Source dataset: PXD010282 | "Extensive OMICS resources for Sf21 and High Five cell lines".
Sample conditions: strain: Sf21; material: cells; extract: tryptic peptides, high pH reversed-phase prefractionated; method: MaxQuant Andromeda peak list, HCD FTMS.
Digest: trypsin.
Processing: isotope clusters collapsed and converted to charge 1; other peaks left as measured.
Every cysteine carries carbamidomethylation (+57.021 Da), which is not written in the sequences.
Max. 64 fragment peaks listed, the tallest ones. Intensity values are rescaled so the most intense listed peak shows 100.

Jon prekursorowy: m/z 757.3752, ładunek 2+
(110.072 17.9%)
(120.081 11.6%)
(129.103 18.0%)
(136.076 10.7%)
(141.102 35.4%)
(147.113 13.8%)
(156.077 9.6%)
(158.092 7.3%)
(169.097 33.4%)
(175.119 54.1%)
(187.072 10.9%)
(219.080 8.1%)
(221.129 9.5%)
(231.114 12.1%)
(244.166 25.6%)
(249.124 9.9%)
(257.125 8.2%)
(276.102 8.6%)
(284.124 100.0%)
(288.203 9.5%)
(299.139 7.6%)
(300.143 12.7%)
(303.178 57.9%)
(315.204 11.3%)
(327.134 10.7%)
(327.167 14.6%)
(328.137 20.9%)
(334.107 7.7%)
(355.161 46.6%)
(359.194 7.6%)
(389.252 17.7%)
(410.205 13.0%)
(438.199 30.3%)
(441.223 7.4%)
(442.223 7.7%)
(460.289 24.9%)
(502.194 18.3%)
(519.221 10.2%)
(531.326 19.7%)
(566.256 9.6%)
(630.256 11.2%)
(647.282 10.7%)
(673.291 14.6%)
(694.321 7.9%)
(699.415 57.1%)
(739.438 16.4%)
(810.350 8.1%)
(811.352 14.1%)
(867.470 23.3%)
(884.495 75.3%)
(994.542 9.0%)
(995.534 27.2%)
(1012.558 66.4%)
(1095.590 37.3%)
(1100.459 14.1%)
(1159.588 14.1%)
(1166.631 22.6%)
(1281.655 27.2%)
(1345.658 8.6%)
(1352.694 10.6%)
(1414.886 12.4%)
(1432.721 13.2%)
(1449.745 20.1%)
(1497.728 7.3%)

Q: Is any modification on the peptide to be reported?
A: Reportable modification: yes; oxidation on M5.

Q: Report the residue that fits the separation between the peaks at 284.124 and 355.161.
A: That is a gap of 71.037, so it matches alanine (A) (residue mass 71.037).

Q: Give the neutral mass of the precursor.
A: The m/z less the proton mass (1.00728), all multiplied by 2, is 1512.736 Da.

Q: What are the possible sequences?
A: PADAM[+15.9949]QQGPAAATLR (prob. 99%)

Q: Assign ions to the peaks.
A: 141.102 [a(2)] | 158.092 [y(1)-NH3] | 169.097 [b(2)] | 175.119 [y(1)] | 187.072 [internal-AD] | 219.080 [internal-AM[+15.9949]] | 257.125 [internal-QQ] | 276.102 [internal-M[+15.9949]Q] | 284.124 [b(3)] | 288.203 [y(2)] | 327.167 [a(4)] | 334.107 [internal-DAM[+15.9949]] | 355.161 [b(4)] | 389.252 [y(3)] | 438.199 [b(5)-CH4SO] | 460.289 [y(4)] | 502.194 [b(5)] | 531.326 [y(5)] | 566.256 [b(6)-CH4SO] | 630.256 [b(6)] | 694.321 [b(7)-CH4SO] | 699.415 [y(7)] | 867.470 [y(9)-NH3] | 884.495 [y(9)] | 994.542 [y(10)-H2O] | 995.534 [y(10)-NH3] | 1012.558 [y(10)] | 1095.590 [y(11)-CH4SO] | 1159.588 [y(11)] | 1166.631 [y(12)-CH4SO] | 1281.655 [y(13)-CH4SO] | 1345.658 [y(13)] | 1352.694 [y(14)-CH4SO]

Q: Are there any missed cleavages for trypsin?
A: None present.

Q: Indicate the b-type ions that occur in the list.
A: b2, b3, b4, b5 and b6.